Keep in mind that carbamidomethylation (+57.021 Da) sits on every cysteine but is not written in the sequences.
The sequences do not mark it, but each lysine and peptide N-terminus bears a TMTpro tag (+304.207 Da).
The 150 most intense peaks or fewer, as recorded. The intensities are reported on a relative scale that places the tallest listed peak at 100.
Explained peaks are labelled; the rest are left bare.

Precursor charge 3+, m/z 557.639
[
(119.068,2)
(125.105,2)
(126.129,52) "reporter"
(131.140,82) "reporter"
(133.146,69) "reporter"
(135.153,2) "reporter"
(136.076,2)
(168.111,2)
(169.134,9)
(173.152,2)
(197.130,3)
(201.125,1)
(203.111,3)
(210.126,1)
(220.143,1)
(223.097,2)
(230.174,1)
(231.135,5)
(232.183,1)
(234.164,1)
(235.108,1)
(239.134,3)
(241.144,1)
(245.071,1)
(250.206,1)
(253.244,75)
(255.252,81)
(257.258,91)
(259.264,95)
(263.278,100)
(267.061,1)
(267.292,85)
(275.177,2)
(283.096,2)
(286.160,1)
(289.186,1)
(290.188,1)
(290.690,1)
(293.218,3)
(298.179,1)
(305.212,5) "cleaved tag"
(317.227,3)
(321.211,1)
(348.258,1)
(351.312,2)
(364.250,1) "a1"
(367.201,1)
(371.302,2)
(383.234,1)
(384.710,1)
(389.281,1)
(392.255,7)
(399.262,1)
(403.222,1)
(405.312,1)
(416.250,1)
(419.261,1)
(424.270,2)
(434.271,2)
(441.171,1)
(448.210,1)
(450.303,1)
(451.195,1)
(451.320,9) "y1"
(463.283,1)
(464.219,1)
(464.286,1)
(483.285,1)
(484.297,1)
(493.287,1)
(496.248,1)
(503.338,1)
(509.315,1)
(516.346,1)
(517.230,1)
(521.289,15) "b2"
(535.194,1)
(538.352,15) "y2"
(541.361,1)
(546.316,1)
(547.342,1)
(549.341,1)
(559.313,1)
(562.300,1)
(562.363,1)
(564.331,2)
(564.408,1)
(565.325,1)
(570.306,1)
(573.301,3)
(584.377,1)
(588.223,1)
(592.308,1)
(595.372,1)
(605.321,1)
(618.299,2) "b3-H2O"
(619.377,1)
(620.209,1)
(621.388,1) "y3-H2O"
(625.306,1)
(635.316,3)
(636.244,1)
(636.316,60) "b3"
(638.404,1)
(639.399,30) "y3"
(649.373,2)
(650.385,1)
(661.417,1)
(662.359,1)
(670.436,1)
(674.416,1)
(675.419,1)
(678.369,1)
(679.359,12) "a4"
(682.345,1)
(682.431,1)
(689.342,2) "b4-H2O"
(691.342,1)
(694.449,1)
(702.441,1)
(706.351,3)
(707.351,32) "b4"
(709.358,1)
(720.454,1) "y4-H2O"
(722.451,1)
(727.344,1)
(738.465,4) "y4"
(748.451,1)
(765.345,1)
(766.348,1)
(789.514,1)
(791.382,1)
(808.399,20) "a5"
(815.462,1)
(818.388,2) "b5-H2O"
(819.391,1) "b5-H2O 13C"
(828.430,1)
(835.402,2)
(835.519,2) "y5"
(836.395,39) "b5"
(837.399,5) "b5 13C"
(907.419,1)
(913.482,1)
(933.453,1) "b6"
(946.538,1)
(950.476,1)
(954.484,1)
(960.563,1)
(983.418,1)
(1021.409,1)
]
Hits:
  SEDAEPVTSK, secure
PTMs: only the fixed ones | Calculated mass: 1669.9020 Da | Backbone bonds with an ion: 8 of 9 | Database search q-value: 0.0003 | Precursor neutral mass: 1669.895 Da | Order not shown by the fragments: S1-E2

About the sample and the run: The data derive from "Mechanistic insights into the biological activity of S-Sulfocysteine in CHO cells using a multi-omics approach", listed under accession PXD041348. Source species: Cricetulus griseus. Sample conditions: run type: fraction series; strain: CHO-K1 GS; material: cells; extract: tryptic peptides, high pH reversed-phase fraction; fraction: fraction 1. Cleaved with trypsin. MS/MS acquired on timsTOF Pro.